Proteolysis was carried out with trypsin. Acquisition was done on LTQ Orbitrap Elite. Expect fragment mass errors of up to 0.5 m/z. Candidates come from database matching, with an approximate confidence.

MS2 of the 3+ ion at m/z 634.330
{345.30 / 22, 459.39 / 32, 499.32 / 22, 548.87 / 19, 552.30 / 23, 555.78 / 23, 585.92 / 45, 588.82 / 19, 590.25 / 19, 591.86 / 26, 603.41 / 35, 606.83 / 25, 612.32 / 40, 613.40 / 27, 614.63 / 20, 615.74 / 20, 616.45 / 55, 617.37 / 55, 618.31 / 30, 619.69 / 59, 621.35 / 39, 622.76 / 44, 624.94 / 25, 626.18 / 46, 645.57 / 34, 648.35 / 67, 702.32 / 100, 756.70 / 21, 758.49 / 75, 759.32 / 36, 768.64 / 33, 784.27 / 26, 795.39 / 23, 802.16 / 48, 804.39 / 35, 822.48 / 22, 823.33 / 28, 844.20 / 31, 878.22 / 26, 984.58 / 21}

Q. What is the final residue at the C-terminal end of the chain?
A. Residue: lysine (K).

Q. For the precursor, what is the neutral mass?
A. That works out to 1899.968 Da: (m/z − 1.00728) × 3.

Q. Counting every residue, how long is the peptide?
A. Length: 17 residues.

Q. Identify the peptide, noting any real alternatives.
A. GAEKLLGSLDIDHNQYK
Reliability: 0.99

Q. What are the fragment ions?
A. {"552.30": "y4+", "804.39": "y6+", "459.39": "y7++", "645.57": "y11++", "702.32": "y12++", "758.49": "y13++", "822.48": "y14++", "548.87": "y14+++", "591.86": "y15+++", "499.32": "b5+", "612.32": "b6+", "984.58": "b10+", "606.83": "b12++", "345.30": "y5++ or y8+++", "878.22": "b16++ or y15-H2O++"}

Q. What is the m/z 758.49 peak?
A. Assignment for m/z 758.49: y13++, i.e. the last 13 residues (LLGSLDIDHNQYK), charge 2+.